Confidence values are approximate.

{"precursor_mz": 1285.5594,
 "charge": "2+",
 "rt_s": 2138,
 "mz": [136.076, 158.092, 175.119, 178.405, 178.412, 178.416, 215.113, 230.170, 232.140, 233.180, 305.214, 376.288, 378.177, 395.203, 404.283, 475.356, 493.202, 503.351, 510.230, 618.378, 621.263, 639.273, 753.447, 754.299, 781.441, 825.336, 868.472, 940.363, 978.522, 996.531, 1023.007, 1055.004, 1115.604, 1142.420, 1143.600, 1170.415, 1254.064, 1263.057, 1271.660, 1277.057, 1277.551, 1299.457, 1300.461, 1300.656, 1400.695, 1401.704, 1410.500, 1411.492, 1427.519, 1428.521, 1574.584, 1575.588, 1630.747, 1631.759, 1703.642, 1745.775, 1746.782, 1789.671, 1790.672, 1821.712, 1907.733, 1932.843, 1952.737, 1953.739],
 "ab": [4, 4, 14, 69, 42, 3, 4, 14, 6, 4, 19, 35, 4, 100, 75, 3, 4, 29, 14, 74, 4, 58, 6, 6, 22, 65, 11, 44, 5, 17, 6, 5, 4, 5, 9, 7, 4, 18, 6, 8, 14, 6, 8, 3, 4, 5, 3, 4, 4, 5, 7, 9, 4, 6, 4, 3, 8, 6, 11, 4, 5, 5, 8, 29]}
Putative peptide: [TMTpro]-VVDYSQFQES[Formyl]DDADEDYGR
P(correct): 90%
Alternatives: none in contention
PTMs: a TMTpro tag on the N-terminus and formylation on S10
Elemental formula: C103[13C]7H157N25[15N]2O44
Calculated monoisotopic mass: 2569.1053 Da
Share of listed intensity explained: 75%
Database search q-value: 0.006
Protein match: Nuclear ubiquitous casein and cyclin-dependent kinase substrate 1 (NUCKS1, Q9H1E3)
Residues whose order the peaks leave open: S10-D11
Interpreted peaks: 175.119 y1 | 232.140 y2 | 395.203 y3 | 510.230 y4 | 639.273 y5 | 754.299 y6 | 825.336 y7 | 940.363 y8 | 1170.415 y10 | 1299.457 y11 | 1427.519 y12 | 1574.584 y13 | 1789.671 y15 | 1952.737 y16 | 404.283 b1 | 503.351 b2 | 618.378 b3 | 781.441 b4 | 868.472 b5 | 996.531 b6 | 1143.600 b7 | 1271.660 b8 | 1400.695 b9 | 1630.747 b11 | 1745.775 b12 | 158.092 y1-NH3 | 215.113 y2-NH3 | 378.177 y3-NH3 | 493.202 y4-NH3 | 621.263 y5-H2O | 1410.500 y12-NH3 | 978.522 b6-H2O | 376.288 a1 | 475.356 a2 | 753.447 a4 | 1115.604 a7 | 136.076 imm(Y) | 305.214 tag ion | 1300.461 y11 M+1 | 1401.704 b9 M+1 | 1411.492 y12-NH3 M+1 | 1428.521 y12 M+1 | 1575.588 y13 M+1 | 1631.759 b11 M+1 | 1790.672 y15 M+1

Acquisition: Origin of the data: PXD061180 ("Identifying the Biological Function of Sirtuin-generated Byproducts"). Sampled organism(s): Homo sapiens. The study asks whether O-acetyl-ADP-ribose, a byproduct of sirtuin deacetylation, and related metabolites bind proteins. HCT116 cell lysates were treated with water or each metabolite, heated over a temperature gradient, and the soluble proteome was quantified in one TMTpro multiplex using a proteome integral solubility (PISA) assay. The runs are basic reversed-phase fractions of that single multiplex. The sample: strain: HCT116; material: cell lysate; extract: soluble fraction after 48-58 °C heat gradient; multiplexed treatments: water control, O-acetyl-ADP-ribose, ADP-ribose, nicotinamide, NAD, AMP (1 mM each). The digestion used trypsin. Run on Orbitrap Fusion Lumos, fragmented with HCD.